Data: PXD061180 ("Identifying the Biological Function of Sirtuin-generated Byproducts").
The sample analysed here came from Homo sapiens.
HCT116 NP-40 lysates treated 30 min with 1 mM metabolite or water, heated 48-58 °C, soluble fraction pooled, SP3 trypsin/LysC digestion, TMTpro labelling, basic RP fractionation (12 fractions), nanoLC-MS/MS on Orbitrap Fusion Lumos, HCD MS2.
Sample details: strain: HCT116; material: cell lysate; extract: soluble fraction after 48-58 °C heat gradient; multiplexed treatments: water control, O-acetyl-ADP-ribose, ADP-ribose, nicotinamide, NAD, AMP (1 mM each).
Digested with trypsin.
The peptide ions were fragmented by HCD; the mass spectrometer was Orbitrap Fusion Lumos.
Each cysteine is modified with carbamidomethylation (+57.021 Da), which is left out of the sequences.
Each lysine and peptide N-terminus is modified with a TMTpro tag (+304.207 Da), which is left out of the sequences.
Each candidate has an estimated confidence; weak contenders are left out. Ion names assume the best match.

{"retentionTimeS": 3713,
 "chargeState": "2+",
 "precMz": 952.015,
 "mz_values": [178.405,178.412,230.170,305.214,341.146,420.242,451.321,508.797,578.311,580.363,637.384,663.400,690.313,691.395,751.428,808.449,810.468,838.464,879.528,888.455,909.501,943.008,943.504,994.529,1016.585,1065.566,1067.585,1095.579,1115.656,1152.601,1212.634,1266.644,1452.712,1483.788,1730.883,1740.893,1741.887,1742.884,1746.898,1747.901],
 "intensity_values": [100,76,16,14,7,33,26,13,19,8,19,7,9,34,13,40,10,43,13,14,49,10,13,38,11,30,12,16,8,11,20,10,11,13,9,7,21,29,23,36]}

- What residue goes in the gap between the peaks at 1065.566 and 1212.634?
  They sit 147.068 apart, and that matches phenylalanine (F) (residue mass 147.068).

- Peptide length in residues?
  Number of residues: 12.

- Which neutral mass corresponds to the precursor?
  M = (m/z − 1.00728) × 2 = 1902.015 Da.

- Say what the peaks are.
  451.321 is y1 +K, 580.363 is y2 +E, 637.384 is y3 +G, 751.428 is y4 +N, 808.449 is y5 +G, 994.529 is y6 +W, 1065.566 is y7 +A, 1212.634 is y8 +F, 1483.788 is y11 +GTL, 420.242 is b1 +D, 578.311 is b3 +GT, 691.395 is b4 +L, 838.464 is b5 +F, 909.501 is b6 +A, 1095.579 is b7 +W, 1152.601 is b8 +G, 1266.644 is b9 +N, 1452.712 is b11 +GE, 663.400 is a4, 810.468 is a5, 1067.585 is a7, 943.008 is prec-H2O²⁺, 943.504 is prec-NH3²⁺, 305.214 is intact tag

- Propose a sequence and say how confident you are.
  {"DGTLFAWGNGEK": "very high, 99%"}

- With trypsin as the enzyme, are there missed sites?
  None were missed.

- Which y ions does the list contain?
  y1, y2, y3, y4, y5, y6, y7, y8 and y11.